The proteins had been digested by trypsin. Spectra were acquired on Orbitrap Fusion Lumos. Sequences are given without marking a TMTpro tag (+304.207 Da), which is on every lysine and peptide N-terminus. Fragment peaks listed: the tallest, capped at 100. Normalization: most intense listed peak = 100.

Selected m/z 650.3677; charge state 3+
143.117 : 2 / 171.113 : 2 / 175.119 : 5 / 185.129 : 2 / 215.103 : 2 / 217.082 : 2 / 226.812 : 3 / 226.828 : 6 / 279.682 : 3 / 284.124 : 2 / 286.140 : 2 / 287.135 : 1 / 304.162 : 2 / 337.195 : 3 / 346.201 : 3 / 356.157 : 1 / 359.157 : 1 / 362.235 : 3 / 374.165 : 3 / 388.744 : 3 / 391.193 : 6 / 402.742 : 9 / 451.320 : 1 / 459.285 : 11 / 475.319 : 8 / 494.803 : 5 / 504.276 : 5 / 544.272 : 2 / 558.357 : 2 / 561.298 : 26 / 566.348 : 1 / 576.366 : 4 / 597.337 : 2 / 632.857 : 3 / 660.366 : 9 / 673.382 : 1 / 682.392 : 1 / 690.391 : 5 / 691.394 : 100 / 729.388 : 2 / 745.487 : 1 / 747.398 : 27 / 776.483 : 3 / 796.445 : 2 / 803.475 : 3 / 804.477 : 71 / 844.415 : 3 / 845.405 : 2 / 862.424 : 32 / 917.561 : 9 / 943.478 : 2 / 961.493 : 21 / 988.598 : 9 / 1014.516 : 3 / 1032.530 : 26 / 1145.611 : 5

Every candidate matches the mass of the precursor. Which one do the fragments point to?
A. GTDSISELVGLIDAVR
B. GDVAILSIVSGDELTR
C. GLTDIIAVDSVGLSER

C, that is, GLTDIIAVDSVGLSER.

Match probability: 99%
What each peak is: int(AV-28) 143.117, int(AV) 171.113, y1 175.119, int(IA) 185.129, int(VD) 215.103, int(TD) 217.082, int(AVD) 286.140, y2-17 287.135, y2 304.162, int(DSVG) 359.157, b1 362.235, y3-17 374.165, y3 391.193, b2 475.319, y4 504.276, y5-17 544.272, b3-18 558.357, y5 561.298, b3 576.366, y6 660.366, b4-18 673.382, b4 691.394, y7-18 729.388, y7 747.398, a5 776.483, b5 804.477, y8-18 844.415, y8-17 845.405, y8 862.424, b6 917.561, y9-18 943.478, y9 961.493, b7 988.598, y10-18 1014.516, y10 1032.530, y11 1145.611